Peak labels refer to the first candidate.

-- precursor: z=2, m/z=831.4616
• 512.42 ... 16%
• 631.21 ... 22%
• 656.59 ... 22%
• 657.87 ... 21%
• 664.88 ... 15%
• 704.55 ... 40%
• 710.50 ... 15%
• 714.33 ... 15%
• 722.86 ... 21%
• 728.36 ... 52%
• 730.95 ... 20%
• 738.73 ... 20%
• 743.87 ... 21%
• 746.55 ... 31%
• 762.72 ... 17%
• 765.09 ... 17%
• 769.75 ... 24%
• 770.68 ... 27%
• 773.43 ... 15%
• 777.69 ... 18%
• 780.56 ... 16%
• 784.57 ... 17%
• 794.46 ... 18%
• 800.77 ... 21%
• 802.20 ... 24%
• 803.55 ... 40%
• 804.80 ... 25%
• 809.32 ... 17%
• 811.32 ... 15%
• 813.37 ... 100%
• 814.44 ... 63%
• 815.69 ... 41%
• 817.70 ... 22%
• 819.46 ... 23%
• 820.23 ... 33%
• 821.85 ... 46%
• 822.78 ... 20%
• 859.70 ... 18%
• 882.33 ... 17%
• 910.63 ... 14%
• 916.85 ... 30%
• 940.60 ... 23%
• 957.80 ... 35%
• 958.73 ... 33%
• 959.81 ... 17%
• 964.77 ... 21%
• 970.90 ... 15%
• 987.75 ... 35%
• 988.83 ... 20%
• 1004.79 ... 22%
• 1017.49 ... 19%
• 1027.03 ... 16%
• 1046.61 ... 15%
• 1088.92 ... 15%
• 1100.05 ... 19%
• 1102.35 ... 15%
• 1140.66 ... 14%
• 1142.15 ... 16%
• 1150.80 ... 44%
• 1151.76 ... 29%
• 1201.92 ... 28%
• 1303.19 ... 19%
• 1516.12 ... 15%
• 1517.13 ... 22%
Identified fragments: 512.42 is b5 | 704.55 is y6 | 746.55 is b7 | 803.55 is y7 | 859.70 is b8 | 916.85 is y8 | 987.75 is y9 | 988.83 is y9 isotope | 1150.80 is y10 | 1151.76 is y10 isotope | 1201.92 is b11 | 1516.12 is b14
Assignment: ALDLVYALVNETNVK
Match probability: 0.99
Close rivals: none
Elemental formula: C75H124N18O24 | Calculated mass: 1660.9036 Da | Intensity explained: 22% | Bond coverage: 7 of 14 | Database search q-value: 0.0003

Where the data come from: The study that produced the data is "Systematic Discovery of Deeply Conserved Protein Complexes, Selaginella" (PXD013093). Sample from Selaginella moellendorffii. Conditions of this sample: run type: fraction series; material: green tissue; extract: native protein extract, size exclusion chromatography; fraction: SEC fraction 06. Proteins were cut into peptides with trypsin. Which instrument? Orbitrap Fusion Lumos. Fragment tolerance: 0.5 m/z.